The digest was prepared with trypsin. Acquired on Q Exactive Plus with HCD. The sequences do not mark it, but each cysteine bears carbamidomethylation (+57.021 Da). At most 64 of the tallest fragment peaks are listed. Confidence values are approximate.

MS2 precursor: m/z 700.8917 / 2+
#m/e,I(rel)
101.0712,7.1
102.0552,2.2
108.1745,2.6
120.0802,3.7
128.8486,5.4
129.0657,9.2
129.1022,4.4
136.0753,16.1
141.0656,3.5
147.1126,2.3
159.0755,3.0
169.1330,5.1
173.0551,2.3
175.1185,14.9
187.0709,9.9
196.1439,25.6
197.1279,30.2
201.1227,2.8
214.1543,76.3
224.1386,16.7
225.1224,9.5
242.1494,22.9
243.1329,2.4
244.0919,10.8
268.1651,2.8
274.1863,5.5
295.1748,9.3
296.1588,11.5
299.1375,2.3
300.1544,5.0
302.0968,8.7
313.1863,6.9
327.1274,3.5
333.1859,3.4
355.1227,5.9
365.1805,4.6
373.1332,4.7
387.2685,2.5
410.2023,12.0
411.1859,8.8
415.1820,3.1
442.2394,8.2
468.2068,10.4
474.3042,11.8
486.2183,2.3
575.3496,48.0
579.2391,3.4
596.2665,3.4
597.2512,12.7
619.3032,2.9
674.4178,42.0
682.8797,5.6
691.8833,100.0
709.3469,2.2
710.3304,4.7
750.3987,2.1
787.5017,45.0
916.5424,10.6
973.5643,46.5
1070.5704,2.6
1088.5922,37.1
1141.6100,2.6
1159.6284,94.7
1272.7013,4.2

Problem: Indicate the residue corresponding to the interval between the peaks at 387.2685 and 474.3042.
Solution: Peak-to-peak difference 87.0357; matches serine (S), residue mass 87.0320.

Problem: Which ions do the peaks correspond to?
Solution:
a1	101.07
immonium E	102.06
int(AD-CO)	159.08
int(DG)	173.06
y1	175.12
int(AD)	187.07
int(VT)	201.12
a2	214.15
b2-H2O	224.14
b2-NH3	225.12
b2	242.15
int(EL)	243.13
int(ADG)	244.09
y2	274.19
b3-H2O	295.17
b3-NH3	296.16
int(IAD)	300.15
int(DGE)	302.10
b3	313.19
int(ADGE)	373.13
y3	387.27
b4-H2O	410.20
b4-NH3	411.19
int(DGEL)	415.18
b5-NH3	468.21
y4	474.30
y5	575.35
b6-H2O	596.27
b6-NH3	597.25
y6	674.42
precursor-H2O 2+	691.88
b7-H2O	709.35
b7-NH3	710.33
y7	787.50
y8	916.54
y9	973.56
y10	1088.59
y11-H2O	1141.61
y11	1159.63
y12	1272.70

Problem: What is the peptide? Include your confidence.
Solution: QIADGELVTSLVR
Confidence: 0.99
Close rivals: none in contention

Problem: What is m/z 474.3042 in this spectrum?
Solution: m/z 474.3042, ion y4, the last 4 residues (SLVR), charge 1+.

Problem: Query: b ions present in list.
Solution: b2 and b3.

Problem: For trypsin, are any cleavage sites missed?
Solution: It has none.

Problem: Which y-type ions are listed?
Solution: y1, y2, y3, y4, y5, y6, y7, y8, y9, y10, y11 and y12.